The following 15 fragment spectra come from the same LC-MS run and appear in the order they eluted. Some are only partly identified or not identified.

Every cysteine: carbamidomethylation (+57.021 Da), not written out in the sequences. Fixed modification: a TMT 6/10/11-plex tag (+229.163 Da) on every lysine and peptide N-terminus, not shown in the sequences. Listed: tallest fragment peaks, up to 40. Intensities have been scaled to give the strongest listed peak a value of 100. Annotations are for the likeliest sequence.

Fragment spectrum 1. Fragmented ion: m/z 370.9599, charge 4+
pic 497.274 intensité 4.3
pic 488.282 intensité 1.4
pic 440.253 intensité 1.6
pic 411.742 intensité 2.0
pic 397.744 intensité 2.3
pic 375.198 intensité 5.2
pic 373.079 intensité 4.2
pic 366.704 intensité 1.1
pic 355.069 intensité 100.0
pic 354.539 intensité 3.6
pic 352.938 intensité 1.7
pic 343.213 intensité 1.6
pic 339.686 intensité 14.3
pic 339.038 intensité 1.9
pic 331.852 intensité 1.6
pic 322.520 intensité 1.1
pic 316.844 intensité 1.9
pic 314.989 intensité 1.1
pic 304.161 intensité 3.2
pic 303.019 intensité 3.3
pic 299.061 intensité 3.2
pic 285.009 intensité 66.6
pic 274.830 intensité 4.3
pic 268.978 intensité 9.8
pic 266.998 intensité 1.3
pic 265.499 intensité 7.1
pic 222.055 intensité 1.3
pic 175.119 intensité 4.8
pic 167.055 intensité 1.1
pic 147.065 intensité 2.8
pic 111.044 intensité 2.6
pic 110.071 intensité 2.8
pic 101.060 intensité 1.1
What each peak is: 175.12 is y1, 304.16 is y2, 375.20 is y3, 488.28 is y4, 343.21 is b4 2+, 411.74 is b5 2+, 274.83 is b5 3+, 440.25 is b6 2+, 497.27 is b7 2+, 331.85 is b7 3+, 366.70 is prec-NH3 4+, 110.07 is Imm-H
Best match: REIGHGNLAER - 0.90
From protein: Polyribonucleotide nucleotidyltransferase (pnp, A0ABX6NLN8)
Order not shown by the fragments: R1-G4

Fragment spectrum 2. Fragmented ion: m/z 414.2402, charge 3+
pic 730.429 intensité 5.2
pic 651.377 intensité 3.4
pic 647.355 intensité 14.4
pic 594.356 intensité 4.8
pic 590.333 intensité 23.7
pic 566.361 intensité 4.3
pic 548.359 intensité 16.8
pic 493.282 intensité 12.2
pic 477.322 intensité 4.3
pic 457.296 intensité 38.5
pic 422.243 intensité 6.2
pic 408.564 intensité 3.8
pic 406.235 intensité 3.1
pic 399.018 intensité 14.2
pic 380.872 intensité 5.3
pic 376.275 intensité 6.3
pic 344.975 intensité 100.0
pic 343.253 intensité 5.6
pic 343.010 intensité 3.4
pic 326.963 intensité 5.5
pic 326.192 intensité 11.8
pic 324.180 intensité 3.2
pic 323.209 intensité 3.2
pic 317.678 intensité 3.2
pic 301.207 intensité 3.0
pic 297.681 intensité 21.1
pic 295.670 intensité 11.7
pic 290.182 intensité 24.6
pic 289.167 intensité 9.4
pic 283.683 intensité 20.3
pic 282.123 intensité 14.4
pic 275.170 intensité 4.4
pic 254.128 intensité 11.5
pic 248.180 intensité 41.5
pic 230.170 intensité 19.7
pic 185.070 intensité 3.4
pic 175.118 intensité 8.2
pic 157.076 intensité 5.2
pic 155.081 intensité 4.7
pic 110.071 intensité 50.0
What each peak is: 175.12 is y1, 647.36 is y5, 324.18 is y5 2+, 594.36 is b3, 297.68 is b3 2+, 289.17 is b3-NH3 2+, 566.36 is a3, 408.56 is prec-NH3 3+, 110.07 is Imm-H, 230.17 is intact tag
Best match: NHLPVEFR - 0.45

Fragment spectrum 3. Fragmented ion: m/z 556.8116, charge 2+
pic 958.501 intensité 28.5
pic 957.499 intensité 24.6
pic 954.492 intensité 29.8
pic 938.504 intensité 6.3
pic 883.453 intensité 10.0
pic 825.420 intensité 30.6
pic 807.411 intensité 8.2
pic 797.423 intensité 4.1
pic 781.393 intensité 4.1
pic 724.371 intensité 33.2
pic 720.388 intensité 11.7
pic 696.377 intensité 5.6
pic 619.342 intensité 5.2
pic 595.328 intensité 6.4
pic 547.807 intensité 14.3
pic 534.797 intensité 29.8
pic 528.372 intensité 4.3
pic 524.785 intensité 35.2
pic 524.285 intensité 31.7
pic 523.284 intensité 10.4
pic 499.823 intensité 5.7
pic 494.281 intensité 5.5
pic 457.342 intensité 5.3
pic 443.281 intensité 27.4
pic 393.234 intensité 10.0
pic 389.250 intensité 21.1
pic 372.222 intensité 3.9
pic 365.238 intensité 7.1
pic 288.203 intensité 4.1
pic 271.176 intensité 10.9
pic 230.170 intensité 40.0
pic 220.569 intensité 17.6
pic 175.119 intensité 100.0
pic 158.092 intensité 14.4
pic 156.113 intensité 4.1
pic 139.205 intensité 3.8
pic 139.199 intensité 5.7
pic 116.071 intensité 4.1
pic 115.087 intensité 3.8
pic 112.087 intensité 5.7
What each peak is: 175.12 is y1, 288.20 is y2, 389.25 is y3, 619.34 is y5, 720.39 is y6, 393.23 is b1, 494.28 is b2, 595.33 is b3, 724.37 is b4, 825.42 is b5, 938.50 is b6, 158.09 is y1-NH3, 271.18 is y2-NH3, 372.22 is y3-NH3, 807.41 is b5-H2O, 365.24 is a1, 696.38 is a4, 797.42 is a5, 547.81 is prec-H2O 2+, 112.09 is Imm-R-NH3, 230.17 is intact tag
Best match: YTTETIR - 0.99
From protein: Large ribosomal subunit protein uL6 (rplF, A0A6P1ZCN2)
Order not shown by the fragments: none

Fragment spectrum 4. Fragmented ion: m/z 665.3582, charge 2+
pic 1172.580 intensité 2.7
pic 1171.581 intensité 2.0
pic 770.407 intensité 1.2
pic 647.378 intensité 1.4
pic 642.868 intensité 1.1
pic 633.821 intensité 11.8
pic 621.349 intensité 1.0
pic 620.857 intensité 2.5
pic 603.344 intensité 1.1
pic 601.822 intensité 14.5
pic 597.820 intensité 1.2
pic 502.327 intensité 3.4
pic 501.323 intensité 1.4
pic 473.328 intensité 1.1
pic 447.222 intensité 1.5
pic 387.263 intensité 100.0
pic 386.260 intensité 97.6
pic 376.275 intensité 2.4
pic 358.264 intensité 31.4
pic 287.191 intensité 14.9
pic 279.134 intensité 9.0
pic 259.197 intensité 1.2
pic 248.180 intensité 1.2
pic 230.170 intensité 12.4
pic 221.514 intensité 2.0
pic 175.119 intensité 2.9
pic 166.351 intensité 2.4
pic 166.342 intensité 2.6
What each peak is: 376.28 is y1, 770.41 is y4, 287.19 is b1, 447.22 is b2, 358.26 is y1-H2O, 259.20 is a1, 230.17 is intact tag
Best match: GCIACYK - 0.90
From protein: Flavodoxin family protein (DQK91_06290, A0A6P1ZI48)
Order not shown by the fragments: A4-Y6

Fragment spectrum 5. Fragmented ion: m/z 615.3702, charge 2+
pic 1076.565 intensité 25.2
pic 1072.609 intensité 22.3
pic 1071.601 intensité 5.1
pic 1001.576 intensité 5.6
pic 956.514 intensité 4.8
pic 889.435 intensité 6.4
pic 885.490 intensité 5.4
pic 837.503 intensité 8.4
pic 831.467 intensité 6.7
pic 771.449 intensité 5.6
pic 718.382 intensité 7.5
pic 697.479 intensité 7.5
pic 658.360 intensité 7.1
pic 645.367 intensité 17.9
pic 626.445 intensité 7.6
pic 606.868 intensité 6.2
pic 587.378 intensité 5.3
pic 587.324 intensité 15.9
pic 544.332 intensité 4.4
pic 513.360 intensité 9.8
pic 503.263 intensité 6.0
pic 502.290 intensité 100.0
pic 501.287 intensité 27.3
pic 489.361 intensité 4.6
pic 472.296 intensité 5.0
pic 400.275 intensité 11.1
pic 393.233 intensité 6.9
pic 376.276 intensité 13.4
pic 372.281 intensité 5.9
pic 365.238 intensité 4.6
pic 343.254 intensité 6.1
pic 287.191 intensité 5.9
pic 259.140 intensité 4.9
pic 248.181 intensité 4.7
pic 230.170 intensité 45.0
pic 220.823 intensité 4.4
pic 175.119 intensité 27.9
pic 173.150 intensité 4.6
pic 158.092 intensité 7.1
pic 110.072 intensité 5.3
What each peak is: 376.28 is y1, 489.36 is y2, 837.50 is y6, 393.23 is b1, 365.24 is a1, 230.17 is intact tag
Best match: YGGAYLK - 0.90
Order not shown by the fragments: G2-Y5

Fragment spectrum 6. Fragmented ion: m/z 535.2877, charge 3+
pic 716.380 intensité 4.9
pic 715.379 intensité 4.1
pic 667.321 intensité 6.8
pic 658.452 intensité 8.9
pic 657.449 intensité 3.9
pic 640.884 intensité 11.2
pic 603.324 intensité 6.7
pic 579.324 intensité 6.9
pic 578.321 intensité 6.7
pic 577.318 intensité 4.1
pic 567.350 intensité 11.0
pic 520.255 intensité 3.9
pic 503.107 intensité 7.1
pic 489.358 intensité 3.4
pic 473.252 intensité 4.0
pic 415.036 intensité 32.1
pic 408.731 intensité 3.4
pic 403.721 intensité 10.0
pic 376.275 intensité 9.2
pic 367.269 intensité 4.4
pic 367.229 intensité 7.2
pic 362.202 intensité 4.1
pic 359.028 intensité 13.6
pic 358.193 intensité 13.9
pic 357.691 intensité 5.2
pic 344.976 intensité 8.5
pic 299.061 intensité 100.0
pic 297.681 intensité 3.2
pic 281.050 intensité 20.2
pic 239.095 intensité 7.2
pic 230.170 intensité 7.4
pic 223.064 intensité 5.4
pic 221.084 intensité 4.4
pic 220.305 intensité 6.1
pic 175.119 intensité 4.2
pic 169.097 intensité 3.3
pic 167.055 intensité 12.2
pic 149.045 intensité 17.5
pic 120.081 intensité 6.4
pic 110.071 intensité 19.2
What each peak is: 175.12 is y1, 520.26 is y4, 667.32 is y5, 367.23 is b1, 297.68 is b4 2+, 362.20 is b5 2+, 603.32 is y5-CH4SO, 403.72 is b6-H2O 2+, 110.07 is Imm-H, 120.08 is Imm-F, 230.17 is intact tag
Best match: HLGGETLFM(+15.99)TPR - 0.99
From protein: Ornithine carbamoyltransferase (argF, A0ABX6NEA0)
Order not shown by the fragments: L2-G4, T6-L7, M9-P11

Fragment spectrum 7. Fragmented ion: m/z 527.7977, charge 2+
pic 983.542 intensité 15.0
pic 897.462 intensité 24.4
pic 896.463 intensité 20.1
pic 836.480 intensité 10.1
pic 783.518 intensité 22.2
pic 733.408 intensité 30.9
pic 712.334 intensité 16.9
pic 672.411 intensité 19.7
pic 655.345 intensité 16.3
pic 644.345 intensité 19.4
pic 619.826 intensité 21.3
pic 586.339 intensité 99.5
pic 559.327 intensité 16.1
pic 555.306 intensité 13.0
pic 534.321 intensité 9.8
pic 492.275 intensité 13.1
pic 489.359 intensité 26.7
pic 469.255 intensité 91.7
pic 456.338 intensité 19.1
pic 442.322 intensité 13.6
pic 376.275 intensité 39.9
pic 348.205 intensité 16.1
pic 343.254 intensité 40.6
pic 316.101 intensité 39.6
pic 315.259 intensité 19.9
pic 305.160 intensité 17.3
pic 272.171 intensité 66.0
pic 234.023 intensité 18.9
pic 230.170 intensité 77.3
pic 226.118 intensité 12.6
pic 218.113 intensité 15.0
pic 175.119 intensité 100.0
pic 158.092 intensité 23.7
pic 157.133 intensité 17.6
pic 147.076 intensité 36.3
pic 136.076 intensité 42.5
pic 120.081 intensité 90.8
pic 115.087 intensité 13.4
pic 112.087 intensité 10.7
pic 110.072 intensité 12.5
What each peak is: 175.12 is y1, 469.26 is y3, 712.33 is y6, 343.25 is b1, 586.34 is b4, 733.41 is b5, 158.09 is y1-NH3, 305.16 is y2-NH3, 315.26 is a1, 112.09 is Imm-R-NH3, 120.08 is Imm-F, 230.17 is intact tag
Best match: IGADFFR - 0.95
From protein: Elongation factor G (fusA, A0A6P1ZH09)
Order not shown by the fragments: G2-D4

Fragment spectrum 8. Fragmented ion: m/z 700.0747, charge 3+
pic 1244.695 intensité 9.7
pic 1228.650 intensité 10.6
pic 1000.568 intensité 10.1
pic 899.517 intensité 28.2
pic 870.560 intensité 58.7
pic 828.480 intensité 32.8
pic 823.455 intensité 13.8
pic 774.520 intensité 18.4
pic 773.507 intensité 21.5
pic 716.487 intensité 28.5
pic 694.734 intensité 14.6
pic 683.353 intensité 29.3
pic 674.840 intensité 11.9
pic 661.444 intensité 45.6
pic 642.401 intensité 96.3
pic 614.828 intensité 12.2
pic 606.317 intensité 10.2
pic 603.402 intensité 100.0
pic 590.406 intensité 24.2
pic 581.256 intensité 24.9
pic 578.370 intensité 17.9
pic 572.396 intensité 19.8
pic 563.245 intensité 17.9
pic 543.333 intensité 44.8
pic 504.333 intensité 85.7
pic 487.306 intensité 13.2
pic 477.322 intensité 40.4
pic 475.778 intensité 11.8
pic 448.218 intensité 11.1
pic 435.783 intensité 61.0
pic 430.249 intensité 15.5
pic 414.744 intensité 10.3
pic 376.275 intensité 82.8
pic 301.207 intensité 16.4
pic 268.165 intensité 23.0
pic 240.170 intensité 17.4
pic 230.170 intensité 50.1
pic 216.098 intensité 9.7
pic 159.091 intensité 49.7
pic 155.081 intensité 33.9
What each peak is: 376.28 is y1, 504.33 is y2, 603.40 is y3, 716.49 is y4, 773.51 is y5, 870.56 is y6, 435.78 is y6 2+, 430.25 is b2, 543.33 is b3, 642.40 is b4, 828.48 is b5, 899.52 is b6, 1000.57 is b7, 1228.65 is b9, 487.31 is y2-NH3, 155.08 is PG internal, 216.10 is TN internal, 268.17 is PGI internal, 159.09 is Imm-W, 230.17 is intact tag
Best match: EAIVWATNNPGIVQK - 0.98
From protein: ABC transporter substrate-binding protein (DQK91_19555, A0A6P1ZEQ2)
Order not shown by the fragments: E1-A2

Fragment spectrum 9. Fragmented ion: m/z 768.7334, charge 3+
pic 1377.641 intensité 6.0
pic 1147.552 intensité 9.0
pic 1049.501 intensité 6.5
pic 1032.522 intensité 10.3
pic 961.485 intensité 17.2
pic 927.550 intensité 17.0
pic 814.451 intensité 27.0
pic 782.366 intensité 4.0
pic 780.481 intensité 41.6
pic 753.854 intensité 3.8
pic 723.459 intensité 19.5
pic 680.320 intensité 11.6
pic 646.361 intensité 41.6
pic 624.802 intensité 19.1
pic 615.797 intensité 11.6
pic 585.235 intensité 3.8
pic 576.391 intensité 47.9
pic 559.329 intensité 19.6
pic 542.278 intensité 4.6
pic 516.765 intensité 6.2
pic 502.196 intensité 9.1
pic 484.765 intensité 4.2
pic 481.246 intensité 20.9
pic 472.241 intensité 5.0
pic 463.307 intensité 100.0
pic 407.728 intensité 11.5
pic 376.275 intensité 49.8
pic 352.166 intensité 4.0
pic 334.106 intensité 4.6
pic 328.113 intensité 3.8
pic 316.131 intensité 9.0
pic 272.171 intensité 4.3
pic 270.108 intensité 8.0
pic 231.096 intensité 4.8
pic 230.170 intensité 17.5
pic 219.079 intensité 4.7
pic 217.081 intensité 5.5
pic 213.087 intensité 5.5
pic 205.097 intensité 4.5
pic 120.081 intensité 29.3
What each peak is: 376.28 is y1, 463.31 is y2, 576.39 is y3, 723.46 is y4, 780.48 is y5, 927.55 is y6, 559.33 is b3, 646.36 is b4, 814.45 is b6, 961.49 is b7, 1032.52 is b8, 1147.55 is b9, 1377.64 is b11, 205.10 is FG internal, 213.09 is TE-H2O internal, 217.08 is ES internal, 219.08 is AM(+15.99) internal, 231.10 is TE internal, 316.13 is PAM(+15.99) internal, 334.11 is M(+15.99)AD internal, 352.17 is FGF internal, 502.20 is PAM(+15.99)AD internal, 120.08 is Imm-F, 230.17 is intact tag
Best match: SLESPAM(+15.99)ADTEFGFISK - 0.99
From protein: Phenylalanine--tRNA ligase beta subunit (pheT, A0ABX6NKZ4)
Order not shown by the fragments: S1-E3, P5-A6, T10-E11

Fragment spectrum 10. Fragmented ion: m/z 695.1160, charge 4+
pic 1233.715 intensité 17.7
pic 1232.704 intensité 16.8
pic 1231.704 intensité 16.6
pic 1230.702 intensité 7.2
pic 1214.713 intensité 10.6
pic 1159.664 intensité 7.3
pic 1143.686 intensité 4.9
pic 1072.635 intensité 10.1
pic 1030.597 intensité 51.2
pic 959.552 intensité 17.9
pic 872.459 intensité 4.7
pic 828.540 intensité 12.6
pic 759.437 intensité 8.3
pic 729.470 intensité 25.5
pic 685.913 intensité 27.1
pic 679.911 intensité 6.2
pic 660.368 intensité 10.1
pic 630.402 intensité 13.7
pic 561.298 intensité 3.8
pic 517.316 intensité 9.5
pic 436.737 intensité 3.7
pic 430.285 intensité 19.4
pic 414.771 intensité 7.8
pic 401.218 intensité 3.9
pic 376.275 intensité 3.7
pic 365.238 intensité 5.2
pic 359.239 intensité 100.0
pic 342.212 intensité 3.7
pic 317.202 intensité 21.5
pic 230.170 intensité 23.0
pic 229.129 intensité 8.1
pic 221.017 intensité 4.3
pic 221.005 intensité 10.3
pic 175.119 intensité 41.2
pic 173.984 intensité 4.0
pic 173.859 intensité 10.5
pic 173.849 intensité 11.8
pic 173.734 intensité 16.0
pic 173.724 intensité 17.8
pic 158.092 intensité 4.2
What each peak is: 376.28 is y1, 872.46 is b8, 430.29 is y2-NH3, 230.17 is intact tag
Best match: GSGIADAALNPNNYPSMPLAM(+15.99)AK - 0.40; else GSGIADAALNPNNYPSM(+15.99)PLAMAK - 0.15; else SISNSHLSWSTDSTANKQLSR - 0.10

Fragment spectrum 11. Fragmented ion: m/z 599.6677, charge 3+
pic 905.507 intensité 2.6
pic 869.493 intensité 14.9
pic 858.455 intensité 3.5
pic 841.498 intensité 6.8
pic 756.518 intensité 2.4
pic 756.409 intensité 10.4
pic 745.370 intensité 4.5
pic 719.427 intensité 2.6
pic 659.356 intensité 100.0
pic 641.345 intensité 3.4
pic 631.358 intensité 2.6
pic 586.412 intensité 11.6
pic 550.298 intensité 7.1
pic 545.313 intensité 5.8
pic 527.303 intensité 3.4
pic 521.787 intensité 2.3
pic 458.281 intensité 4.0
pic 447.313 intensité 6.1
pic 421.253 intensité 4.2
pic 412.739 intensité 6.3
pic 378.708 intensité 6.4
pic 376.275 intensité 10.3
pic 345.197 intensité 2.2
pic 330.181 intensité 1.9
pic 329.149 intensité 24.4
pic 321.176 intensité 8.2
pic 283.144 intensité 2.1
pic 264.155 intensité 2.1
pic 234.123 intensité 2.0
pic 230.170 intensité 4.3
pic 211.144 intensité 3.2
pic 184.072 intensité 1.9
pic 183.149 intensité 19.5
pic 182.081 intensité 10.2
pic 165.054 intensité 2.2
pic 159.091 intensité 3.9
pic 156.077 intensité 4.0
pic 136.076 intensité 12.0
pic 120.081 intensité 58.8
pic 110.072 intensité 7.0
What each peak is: 376.28 is y1, 447.31 is y2, 745.37 is b4, 858.46 is b5, 136.08 is Imm-Y, 159.09 is Imm-W, 230.17 is intact tag
Best match: AEWEIYSELAK - 0.90
Order not shown by the fragments: A1-E4, Y6-L9

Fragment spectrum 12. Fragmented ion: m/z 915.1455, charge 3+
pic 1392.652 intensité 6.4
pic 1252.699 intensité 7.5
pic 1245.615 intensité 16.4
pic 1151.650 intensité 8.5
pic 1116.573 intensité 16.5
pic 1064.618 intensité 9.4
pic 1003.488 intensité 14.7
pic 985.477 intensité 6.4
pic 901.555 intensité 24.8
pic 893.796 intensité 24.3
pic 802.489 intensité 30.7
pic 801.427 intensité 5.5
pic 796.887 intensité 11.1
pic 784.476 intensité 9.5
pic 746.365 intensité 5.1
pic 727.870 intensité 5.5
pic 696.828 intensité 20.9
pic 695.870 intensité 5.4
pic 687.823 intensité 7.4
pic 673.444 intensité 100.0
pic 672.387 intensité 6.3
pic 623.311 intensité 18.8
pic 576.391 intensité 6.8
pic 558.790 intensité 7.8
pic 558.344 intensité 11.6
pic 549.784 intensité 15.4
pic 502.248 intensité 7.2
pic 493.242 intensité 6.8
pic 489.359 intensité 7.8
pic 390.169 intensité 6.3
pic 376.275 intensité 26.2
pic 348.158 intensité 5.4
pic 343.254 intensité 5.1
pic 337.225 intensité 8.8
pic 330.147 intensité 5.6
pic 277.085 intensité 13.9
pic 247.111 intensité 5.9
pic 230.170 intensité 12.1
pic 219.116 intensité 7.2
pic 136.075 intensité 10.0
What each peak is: 376.28 is y1, 489.36 is y2, 576.39 is y3, 673.44 is y4, 337.23 is y4 2+, 802.49 is y5, 901.56 is y6, 1064.62 is y7, 1151.65 is y8, 1252.70 is y9, 558.34 is b3, 672.39 is b4, 801.43 is b5, 1003.49 is b7, 1116.57 is b8, 1245.62 is b9, 1392.65 is b10, 784.48 is y5-H2O, 985.48 is b7-H2O, 219.12 is M(+15.99)V-CO internal, 247.11 is M(+15.99)V internal, 277.09 is EM(+15.99) internal, 330.15 is M(+15.99)VT-H2O internal, 348.16 is M(+15.99)VT internal, 390.17 is LEM(+15.99) internal, 136.08 is Imm-Y, 230.17 is intact tag
Best match: NTINEDSLEM(+15.99)VTSYVEPSLK - 0.99
From protein: Glutamine--tRNA ligase (glnS, A0ABX6NML9)
Order not shown by the fragments: N1-I3, D6-S7

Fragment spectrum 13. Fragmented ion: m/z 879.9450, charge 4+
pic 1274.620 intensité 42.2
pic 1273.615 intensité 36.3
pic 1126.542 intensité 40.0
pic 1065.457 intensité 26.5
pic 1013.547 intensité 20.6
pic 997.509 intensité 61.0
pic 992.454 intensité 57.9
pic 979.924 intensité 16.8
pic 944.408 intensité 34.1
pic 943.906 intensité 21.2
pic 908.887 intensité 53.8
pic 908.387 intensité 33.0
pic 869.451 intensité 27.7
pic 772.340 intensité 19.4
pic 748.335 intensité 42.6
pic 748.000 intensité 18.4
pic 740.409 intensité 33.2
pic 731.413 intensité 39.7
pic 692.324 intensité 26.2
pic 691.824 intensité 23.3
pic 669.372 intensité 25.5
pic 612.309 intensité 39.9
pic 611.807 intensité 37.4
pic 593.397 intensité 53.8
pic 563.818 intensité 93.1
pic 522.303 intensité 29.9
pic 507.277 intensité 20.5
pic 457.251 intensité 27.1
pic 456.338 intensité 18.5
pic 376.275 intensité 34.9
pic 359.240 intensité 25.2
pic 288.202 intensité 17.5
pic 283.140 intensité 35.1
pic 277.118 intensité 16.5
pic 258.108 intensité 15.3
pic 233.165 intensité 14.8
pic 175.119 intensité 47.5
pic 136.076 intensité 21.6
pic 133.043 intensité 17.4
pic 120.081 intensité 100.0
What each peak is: 175.12 is y1, 457.25 is y4, 992.45 is y19 2+, 731.41 is b5, 1013.55 is b8, 612.31 is y6-NH3, 283.14 is PAN internal, 120.08 is Imm-F
Best match: TLGTEPANLFLFPPSGQDDISQENSTAGPQR - 0.60

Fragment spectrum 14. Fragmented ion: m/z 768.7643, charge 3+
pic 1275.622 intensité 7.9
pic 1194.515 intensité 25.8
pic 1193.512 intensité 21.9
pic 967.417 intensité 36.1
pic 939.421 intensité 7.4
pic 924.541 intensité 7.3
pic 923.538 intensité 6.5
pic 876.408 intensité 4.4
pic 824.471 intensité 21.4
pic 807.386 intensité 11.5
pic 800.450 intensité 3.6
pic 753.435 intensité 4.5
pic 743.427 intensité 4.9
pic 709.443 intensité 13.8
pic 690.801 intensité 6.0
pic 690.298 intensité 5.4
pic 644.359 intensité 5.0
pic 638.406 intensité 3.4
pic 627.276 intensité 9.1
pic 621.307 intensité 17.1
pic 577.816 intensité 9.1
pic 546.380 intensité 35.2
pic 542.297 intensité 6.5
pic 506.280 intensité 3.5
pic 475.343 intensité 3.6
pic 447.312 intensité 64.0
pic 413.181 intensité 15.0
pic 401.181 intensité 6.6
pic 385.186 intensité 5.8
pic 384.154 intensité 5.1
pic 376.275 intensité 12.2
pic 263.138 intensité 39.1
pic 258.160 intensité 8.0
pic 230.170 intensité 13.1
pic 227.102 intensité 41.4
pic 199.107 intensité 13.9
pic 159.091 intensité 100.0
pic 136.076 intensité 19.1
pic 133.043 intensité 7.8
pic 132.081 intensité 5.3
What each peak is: 376.28 is y1, 447.31 is y2, 546.38 is y3, 644.36 is y11-NH3 2+, 230.17 is intact tag
Best match: AADLDATLTALAESDAVAK - 0.60

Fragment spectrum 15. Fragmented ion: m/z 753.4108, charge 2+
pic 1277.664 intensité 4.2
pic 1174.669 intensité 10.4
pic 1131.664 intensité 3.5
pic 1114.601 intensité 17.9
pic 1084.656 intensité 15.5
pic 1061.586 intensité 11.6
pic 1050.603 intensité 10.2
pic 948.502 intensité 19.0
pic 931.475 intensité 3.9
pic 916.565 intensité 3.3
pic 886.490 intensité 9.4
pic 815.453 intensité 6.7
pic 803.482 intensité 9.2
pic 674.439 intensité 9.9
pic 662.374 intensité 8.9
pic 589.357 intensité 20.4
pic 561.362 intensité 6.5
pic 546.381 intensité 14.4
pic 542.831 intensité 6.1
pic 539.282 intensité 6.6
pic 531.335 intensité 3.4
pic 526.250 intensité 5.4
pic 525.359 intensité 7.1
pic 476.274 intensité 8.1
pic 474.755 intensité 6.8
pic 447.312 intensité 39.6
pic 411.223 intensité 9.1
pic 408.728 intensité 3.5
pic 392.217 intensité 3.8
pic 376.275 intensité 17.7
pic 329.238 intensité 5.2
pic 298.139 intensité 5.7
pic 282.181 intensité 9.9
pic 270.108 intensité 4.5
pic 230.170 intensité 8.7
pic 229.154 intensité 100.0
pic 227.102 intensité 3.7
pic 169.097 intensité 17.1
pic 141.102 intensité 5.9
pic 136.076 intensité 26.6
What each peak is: 229.15 is y2, 392.22 is y3, 329.24 is b1, 476.27 is b2, 589.36 is b3, 815.45 is b5, 886.49 is b6, 1114.60 is b8, 1277.66 is b9, 525.36 is b3-CH4SO, 1050.60 is b8-CH4SO, 561.36 is a3, 227.10 is PE internal, 298.14 is PEA internal, 411.22 is IPEA internal, 526.25 is PEALD internal, 136.08 is Imm-Y, 230.17 is intact tag
Best match: VM(+15.99)IPEALDYPL - 0.99
Order not shown by the fragments: P4-E5, L7-D8, P10-L11

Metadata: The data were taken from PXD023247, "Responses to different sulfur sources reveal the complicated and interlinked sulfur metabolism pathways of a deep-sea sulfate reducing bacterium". The sample was sourced from Oceanidesulfovibrio marinus. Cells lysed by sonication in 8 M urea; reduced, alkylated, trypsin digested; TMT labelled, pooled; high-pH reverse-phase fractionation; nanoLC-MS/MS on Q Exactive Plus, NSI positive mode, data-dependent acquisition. Conditions of this sample: run type: fraction series; strain: CS1; material: cells. The protease here was trypsin. Spectra were recorded on Q Exactive Plus using HCD fragmentation.